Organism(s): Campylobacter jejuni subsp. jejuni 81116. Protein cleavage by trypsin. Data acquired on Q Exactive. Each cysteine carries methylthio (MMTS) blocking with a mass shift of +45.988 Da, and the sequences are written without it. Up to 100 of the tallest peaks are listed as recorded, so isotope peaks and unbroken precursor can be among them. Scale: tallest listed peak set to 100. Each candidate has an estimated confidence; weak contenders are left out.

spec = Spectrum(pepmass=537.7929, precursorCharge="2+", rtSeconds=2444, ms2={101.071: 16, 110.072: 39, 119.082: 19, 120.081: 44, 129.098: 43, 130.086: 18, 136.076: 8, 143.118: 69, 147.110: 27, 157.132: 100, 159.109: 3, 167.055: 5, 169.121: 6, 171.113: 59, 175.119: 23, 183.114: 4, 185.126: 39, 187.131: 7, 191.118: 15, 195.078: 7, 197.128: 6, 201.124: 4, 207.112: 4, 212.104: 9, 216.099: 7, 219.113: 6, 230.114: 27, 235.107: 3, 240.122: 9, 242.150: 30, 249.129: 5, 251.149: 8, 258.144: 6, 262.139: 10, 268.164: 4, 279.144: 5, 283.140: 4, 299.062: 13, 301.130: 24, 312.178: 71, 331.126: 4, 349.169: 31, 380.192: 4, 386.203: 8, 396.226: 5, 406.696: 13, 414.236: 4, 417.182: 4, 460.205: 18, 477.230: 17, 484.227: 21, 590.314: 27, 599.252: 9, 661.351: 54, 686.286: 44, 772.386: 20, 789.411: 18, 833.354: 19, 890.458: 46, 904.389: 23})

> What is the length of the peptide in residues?
Peptide length = 10 residues.

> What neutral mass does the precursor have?
Take the m/z, subtract 1.00728, multiply what remains by 2, and you get 1073.571 Da.

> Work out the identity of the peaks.
m/z 147.110: y1
m/z 262.139: y2
m/z 349.169: y3
m/z 477.230: y4
m/z 590.314: y5
m/z 661.351: y6
m/z 789.411: y7
m/z 890.458: y8
m/z 185.126: b2
m/z 414.236: b4
m/z 130.086: y1-NH3
m/z 460.205: y4-NH3
m/z 772.386: y7-NH3
m/z 386.203: y7-H2O^2
m/z 268.164: b3-H2O
m/z 396.226: b4-H2O
m/z 157.132: a2
m/z 331.126: int(QSD)
m/z 101.071: imm. Q

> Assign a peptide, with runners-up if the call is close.
ALTQALQSDK (firm, 99%)

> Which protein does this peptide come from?
MetQ/NlpA family ABC transporter substrate-binding protein (E7R28_08035, A0A5T1E2W3), residues 231 to 240 (not unique: other genes encoding it, 3).

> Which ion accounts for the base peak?
That peak, m/z 157.132, is a2: the first 2 residues (AL), charge 1+, minus CO.

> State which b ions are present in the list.
b2 and b4.